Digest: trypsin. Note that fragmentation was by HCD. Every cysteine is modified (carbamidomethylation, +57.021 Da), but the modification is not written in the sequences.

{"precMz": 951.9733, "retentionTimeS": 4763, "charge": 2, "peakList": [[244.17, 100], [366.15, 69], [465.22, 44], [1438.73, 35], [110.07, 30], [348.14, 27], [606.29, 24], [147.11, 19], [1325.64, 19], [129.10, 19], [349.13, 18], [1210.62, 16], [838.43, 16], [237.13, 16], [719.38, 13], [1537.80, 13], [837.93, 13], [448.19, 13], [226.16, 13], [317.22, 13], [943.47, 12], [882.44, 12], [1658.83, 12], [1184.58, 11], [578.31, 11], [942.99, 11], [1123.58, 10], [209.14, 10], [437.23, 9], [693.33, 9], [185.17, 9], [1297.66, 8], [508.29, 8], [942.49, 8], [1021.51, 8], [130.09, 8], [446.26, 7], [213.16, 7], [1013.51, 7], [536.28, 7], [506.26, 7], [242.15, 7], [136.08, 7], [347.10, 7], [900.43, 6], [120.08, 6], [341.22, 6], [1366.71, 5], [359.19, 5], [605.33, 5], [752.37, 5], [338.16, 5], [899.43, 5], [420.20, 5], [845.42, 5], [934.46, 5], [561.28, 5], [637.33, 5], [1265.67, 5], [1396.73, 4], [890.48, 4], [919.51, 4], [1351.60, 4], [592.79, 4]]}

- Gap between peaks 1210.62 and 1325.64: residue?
  Here the gap is 115.02, a match for aspartate (D) with its residue mass of 115.03.

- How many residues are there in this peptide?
  17 amino acid residues.

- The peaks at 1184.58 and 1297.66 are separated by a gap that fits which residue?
  The gap equals 113.08 and corresponds to leucine or isoleucine (L/I), which has a residue mass of 113.08.

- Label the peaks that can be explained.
  y1 147.11, y3 317.22, y4 446.26, y5 606.29, y6 719.38, y7 882.44, y10 1123.58, y11 1210.62, y12 1325.64, y13 1438.73, y14 1537.80, y15(2+) 837.93, b3 366.15, b4 465.22, b5 578.31, b6 693.33, b10 1021.51, b11 1184.58, b11(2+) 592.79, b12 1297.66, y1-H2O 129.10, y1-NH3 130.09, b3-H2O 348.14, b3-NH3 349.13, b4-NH3 448.19, b5-NH3 561.28, a3 338.16, a4 437.23, precursor-NH3(2+) 943.47, int VL-CO 185.17, int HV-CO 209.14, int VL 213.16, int HV 237.13, int GLA 242.15, int CEG 347.10, imm(H) 110.07, imm(Y) 136.08, y15(2+) iso1 838.43

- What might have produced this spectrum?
  NNHVLDSGLAYICEGLK
Probability: 99%

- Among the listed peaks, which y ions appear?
  y1, y3, y4, y5, y6, y7, y10, y11, y12, y13, y14 and y15.

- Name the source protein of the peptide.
  Protein phosphatase 1 regulatory subunit 37 (PPP1R37, O75864), residues 285 to 301.

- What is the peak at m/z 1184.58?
  You are looking at b11 at m/z 1184.58, which corresponds to the first 11 residues (NNHVLDSGLAY), charge 1+.

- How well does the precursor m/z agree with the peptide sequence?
  The theoretical m/z is 951.9726, which gives an error of +0.8 ppm.